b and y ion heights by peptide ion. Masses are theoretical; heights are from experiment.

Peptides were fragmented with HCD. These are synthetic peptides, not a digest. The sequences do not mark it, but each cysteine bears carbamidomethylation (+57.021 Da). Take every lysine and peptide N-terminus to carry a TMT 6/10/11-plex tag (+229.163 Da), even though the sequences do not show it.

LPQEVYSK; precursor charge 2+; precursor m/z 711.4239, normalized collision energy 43
343.2543 100 b1
376.2757 49 y1
440.3070 7 b2
463.3078 67 y2
568.3656 12 b3
626.3711 50 y3
697.4082 19 b4
725.4395 16 y4
796.4766 3 b5
854.4821 8 y5
982.5406 3 y6
1079.5934 11 y7

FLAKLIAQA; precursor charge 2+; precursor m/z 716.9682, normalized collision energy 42
218.1135 5 y2
377.2386 58 b1
459.8125 84 b4++
490.3227 39 b2
516.3545 100 b5++
561.3598 35 b3
572.8965 68 b6++
608.4151 31 b7++
672.4444 16 b8++
872.5767 11 y6
918.6177 12 b4
943.6138 8 y7
1031.7018 9 b5
1056.6979 6 y8

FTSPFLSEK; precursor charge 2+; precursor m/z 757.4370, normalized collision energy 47
376.2757 50 y1
377.2386 100 b1
478.2863 58 b2
505.3183 18 y2
565.3184 42 b3
592.3503 31 y3
662.3711 2 b4
705.4344 13 y4
809.4395 13 b5
852.5028 4 y5
922.5236 3 b6
949.5556 9 y6
1009.5556 1 b7
1036.5876 2 y7

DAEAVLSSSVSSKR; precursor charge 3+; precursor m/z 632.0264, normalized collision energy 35
175.1190 62 y1
266.6920 5 y2++
310.2081 5 y3++
345.1971 67 b1
353.7241 8 y4++
403.2583 10 y5++
416.2343 10 b2
446.7743 10 y6++
490.2903 8 y7++
533.8063 13 y8++
545.2769 46 b3
590.3484 23 y9++
616.3140 95 b4
639.8826 18 y10++
675.4011 33 y11++
706.4409 15 y4
715.3824 100 b5
739.9224 15 y12++
775.4410 59 y13++
805.5093 10 y5
828.4664 28 b6
860.4801 49 b13++
892.5413 13 y6
979.5734 13 y7
1066.6053 28 y8
1179.6895 15 y9

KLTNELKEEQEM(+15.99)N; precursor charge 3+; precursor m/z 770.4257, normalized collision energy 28
133.0608 23 y1
280.0962 49 y2
294.2177 14 b1++
350.7597 20 b2++
401.2836 34 b3++
409.1388 14 y3
458.3050 23 b4++
522.8263 77 b5++
537.1973 17 y4
579.3683 49 b6++
587.4281 11 b1
757.9973 100 b7++
795.2825 9 y6
822.5186 57 b8++
887.0399 83 b9++
951.0692 83 b10++
1015.5905 83 b11++
1089.1082 9 b12++
1152.5404 9 y7

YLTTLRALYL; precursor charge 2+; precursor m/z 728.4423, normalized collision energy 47
132.1019 3 y1
295.1652 18 y2
393.2336 100 b1
489.3027 19 b6++
506.3176 65 b2
524.8213 6 b7++
607.3653 63 b3
635.3875 17 y5
708.4130 80 b4
748.4716 13 y6
821.4970 25 b5
849.5193 10 y7
950.5670 15 y8
1063.6510 10 y9

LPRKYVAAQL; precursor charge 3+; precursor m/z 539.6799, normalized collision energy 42
132.1019 55 y1
260.1605 13 y2
298.7077 8 b3++
331.1976 3 y3
343.2543 100 b1
440.3070 3 b2
477.3367 4 b4++
558.8683 24 b5++
596.4081 7 b3
608.4025 46 b6++
637.8928 31 y9++
643.9211 97 b7++
679.4396 56 b8++
743.4689 11 b9++

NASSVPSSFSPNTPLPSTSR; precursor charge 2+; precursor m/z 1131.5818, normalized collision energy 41
175.1190 14 y1
262.1510 4 y2
344.2131 55 b1
363.1987 3 y3
415.2502 36 b2
450.2307 2 y4
502.2823 61 b3
547.2834 24 y5
589.3143 100 b4
688.3827 36 b5
757.4203 25 y7
785.4355 2 b6
858.4680 5 y8
872.4675 4 b7
959.4995 5 b8
1069.5636 12 y10
1106.5680 3 b9
1156.5957 4 y11
1193.6000 4 b10
1390.6962 2 y13
1574.7809 10 y15

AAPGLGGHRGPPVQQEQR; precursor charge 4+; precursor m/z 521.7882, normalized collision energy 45
175.1190 23 y1
301.2073 31 b1
303.1775 26 y2
349.5401 7 b9+++
368.5472 9 b10+++
372.2444 72 b2
400.8982 5 b11+++
432.2201 7 y3
445.7559 1 b8++
469.2972 7 b3
523.8065 13 b9++
526.3187 100 b4
552.3172 30 b10++
560.2787 15 y4
600.8436 3 b11++
639.4027 5 b5
649.3700 3 b12++
666.3500 1 y11++
688.3373 16 y5
694.8607 2 y12++
696.4242 3 b6
698.9042 2 b13++
723.3715 10 y13++
753.4457 5 b7
787.4057 4 y6
808.4242 3 y15++
884.4584 6 y7
890.5046 2 b8
981.5112 5 y8
1038.5327 9 y9

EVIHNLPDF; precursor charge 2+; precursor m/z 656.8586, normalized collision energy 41
166.0863 2 y1
281.1132 5 y2
354.7157 26 b4++
359.2128 18 b1
378.1660 10 y3
411.7372 23 b5++
458.2812 47 b2
468.2792 1 b6++
571.3653 100 b3
708.4242 16 b4
822.4671 10 b5

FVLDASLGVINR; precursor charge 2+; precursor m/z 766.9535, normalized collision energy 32
175.1190 33 y1
377.2386 42 b1
402.2459 4 y3
476.3070 33 b2
558.3358 6 y5
589.3911 13 b3
671.4199 6 y6
704.4180 84 b4
775.4551 16 b5
829.4890 100 y8
862.4872 16 b6
944.5160 30 y9
975.5712 8 b7
1032.5928 31 b8
1057.6000 41 y10
1131.6611 24 b9
1156.6685 43 y11
1244.7452 6 b10
1358.7881 17 b11

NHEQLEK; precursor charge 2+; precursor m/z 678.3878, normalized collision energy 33
344.2131 59 b1
376.2757 100 y1
481.2720 40 b2
505.3183 36 y2
506.7849 32 y6++
610.3146 56 b3
618.4024 29 y3
738.3732 20 b4
746.4610 50 y4
851.4573 31 b5
875.5035 35 y5
980.4999 36 b6
1012.5625 46 y6